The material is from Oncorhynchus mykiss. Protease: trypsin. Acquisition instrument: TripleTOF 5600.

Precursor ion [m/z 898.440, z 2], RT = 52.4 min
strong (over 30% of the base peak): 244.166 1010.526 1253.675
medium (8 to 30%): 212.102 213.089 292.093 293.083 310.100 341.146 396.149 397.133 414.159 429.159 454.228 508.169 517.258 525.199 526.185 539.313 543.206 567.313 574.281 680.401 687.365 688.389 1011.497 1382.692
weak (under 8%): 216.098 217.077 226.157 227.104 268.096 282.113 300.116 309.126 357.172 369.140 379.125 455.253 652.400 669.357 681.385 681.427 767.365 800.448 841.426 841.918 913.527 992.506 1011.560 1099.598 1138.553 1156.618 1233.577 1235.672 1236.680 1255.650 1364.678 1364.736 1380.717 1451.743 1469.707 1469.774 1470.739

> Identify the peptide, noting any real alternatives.
NPDSEPGGELLLGGTDPK
Confidence in the match: 99%
Other contenders: none close

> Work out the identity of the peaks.
212.102 [b2] | 216.098 [internal GGT] | 227.104 [internal EP] | 244.166 [y2] | 300.116 [internal PDS] | 310.100 [b3-NH3] | 341.146 [internal EPGG] | 396.149 [b4-H2O] | 397.133 [b4-NH3] | 414.159 [b4] | 429.159 [internal PDSE] | 454.228 [internal PGGEL] | 517.258 [y5] | 525.199 [b5-H2O] | 526.185 [b5-NH3] | 543.206 [b5] | 567.313 [internal PGGELL] | 574.281 [y6] | 669.357 [y7-H2O] | 687.365 [y7] | 800.448 [y8] | 841.426 [y17²⁺] | 913.527 [y9] | 1099.598 [y11] | 1156.618 [y12] | 1235.672 [y13-H2O] | 1253.675 [y13] | 1382.692 [y14] | 1451.743 [y15-H2O] | 1469.774 [y15]